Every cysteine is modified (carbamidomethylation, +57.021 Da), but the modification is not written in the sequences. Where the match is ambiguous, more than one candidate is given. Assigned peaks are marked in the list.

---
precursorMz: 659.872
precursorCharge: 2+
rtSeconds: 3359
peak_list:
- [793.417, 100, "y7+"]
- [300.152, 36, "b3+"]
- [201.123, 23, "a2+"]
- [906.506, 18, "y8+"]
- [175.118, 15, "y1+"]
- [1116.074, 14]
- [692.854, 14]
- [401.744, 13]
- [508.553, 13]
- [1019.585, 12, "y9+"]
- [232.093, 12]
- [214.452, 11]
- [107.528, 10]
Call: EVALLPFTSSVR
Assignment confidence: fairly confident, 90%
Modifications: none
Matched intensity: 70%
Bonds covered: 4 of 11
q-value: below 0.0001
Protein match: Small ribosomal subunit protein bS18A (rpsR1, P9WH49)
Position in protein: 73-84
Taxon: Mycobacterium tuberculosis
Neutral mass: 1317.729 Da
Order not fixed by the main ion series: E1-A3, P6-V11

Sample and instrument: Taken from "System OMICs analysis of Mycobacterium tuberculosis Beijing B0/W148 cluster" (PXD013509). The origin of the sample is Mycobacterium tuberculosis. Proteogenomic and multi-omics characterisation of Mycobacterium tuberculosis strain RUS_B0, a representative of the Beijing B0/W148 cluster, compared with reference strain H37Rv. Label-free proteomics of cultured cells was combined with genome and RNA-seq data to find expression differences, correct gene start sites and identify new genes; the H37Rv proteome came from a separate dataset. Sample details: material: cells; medium: Middlebrook 7H9 with OADC; extract: whole-cell lysate, in-gel trypsin digest. Enzyme: trypsin. The mass spectrometer used for acquisition was Q Exactive.